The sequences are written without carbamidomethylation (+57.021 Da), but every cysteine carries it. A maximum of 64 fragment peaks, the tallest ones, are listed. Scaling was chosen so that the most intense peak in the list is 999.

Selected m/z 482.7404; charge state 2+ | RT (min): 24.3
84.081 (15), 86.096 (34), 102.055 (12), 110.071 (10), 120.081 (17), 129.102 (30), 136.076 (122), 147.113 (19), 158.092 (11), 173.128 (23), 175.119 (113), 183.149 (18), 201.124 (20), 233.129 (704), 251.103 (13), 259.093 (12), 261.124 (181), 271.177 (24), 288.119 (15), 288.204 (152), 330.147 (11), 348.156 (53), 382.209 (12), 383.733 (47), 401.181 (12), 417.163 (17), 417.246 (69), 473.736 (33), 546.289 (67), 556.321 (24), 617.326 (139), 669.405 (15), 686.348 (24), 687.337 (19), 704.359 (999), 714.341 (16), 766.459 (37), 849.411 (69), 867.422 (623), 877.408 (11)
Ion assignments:
y1 175.119
y2 288.204
y3 417.246
y4 546.289
y5 617.326
y6 704.359
y7 867.422
b2 261.124
b3 348.156
y1-NH3 158.092
y2-NH3 271.177
y6-H2O 686.348
y6-NH3 687.337
y7-H2O 849.411
b3-H2O 330.147
b4-H2O 401.181
a2 233.129
precursor-H2O^2 473.736
int. YS 251.103
int. EE 259.093
int. SAE 288.119
int. SAEE 417.163
imm(L/I) 86.096
imm(E) 102.055
imm(Y) 136.076
Best match: PYSAEELR
Posterior probability: 99%
Mods: none
Precursor error: +0.1 ppm
Backbone bonds with an ion: 7 of 7
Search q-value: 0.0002
Observed mass: 963.466 Da
Residues whose order the peaks leave open: none

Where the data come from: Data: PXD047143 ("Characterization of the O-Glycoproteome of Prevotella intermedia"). Sample: Prevotella intermedia ATCC 25611 = DSM 20706. Experimental condition: strain: ATCC 25611. Protease: trypsin. Instrument | Orbitrap Fusion Lumos.